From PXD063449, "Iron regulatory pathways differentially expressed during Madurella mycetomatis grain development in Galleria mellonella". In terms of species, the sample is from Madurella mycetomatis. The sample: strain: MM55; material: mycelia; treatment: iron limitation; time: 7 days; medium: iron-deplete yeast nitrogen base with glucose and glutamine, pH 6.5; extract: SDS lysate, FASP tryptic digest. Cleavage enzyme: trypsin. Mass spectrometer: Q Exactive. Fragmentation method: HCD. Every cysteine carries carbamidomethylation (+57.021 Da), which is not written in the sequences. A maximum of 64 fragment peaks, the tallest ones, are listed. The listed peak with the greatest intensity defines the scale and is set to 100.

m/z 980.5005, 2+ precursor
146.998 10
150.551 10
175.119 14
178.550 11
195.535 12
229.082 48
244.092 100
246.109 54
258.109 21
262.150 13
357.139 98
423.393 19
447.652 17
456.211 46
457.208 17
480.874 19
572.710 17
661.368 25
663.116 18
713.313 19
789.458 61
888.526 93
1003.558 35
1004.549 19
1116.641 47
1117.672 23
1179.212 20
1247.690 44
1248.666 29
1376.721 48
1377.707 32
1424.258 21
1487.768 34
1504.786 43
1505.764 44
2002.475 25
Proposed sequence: [Acetyl]-ADQVQEMLDVPREFLK
Conf.: confident
Modified residues: acetylation on the N-terminus | Formula: C86H138N22O28S | Monoisotopic mass: 1958.9772 Da | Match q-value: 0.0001 | Protein's organism: Madurella mycetomatis | Observed mass: 1958.986 Da
Assigned peaks: b(2) at 229.082 | internal DQ at 244.092 | internal QE at 258.109 | b(3) at 357.139 | b(4) at 456.211 | b(6) at 713.313 | y(6) at 789.458 | y(7) at 888.526 | y(8) at 1003.558 | y(9) at 1116.641 | y(10) at 1247.690 | y(11) at 1376.721 | y(12)-NH3 at 1487.768 | y(12) at 1504.786